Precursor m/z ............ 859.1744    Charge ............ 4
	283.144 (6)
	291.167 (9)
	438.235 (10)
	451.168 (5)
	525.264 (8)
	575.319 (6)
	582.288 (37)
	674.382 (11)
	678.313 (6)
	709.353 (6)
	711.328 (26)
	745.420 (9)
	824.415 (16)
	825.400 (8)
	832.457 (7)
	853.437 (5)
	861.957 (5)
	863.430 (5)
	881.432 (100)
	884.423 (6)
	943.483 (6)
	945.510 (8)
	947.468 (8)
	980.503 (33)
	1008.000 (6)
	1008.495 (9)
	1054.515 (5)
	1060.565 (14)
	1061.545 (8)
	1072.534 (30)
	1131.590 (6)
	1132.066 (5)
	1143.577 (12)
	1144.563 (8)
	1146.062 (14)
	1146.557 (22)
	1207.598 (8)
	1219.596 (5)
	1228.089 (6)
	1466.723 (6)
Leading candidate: ALKDFVASIDATYAKQYEEFYVGLEGSFGSK
Match confidence: 99%
Precursor mass error: -2.3 ppm
Intensity explained: 81%
Protein: DNA replication licensing factor MCM3 (MCM3, P25205)
Organism: Homo sapiens
Fragment ions: 291.17 -> y3, 438.24 -> y4, 525.26 -> y5, 575.32 -> b5, 582.29 -> y6, 674.38 -> b6, 711.33 -> y7, 745.42 -> b7, 824.42 -> y8, 832.46 -> b8, 853.44 -> b16-NH3++, 861.96 -> b16++, 863.43 -> y9-H2O, 881.43 -> y9, 943.48 -> b17++, 980.50 -> y10, 1008.00 -> b18++, 1008.50 -> b18++ isotope, 1060.57 -> b10, 1072.53 -> b19++, 1131.59 -> b11, 1143.58 -> y11, 1146.06 -> b20++, 1146.56 -> b20++ isotope, 1466.72 -> b14

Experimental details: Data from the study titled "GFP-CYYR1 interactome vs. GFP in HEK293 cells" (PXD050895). Sampled organism(s): Homo sapiens. Sample details: strain: HEK293; material: cell lysate; extract: GFP-Trap affinity pull-down. Enzyme used for proteolysis: trypsin. Fragmentation was carried out by HCD, with Q Exactive HF-X as the instrument.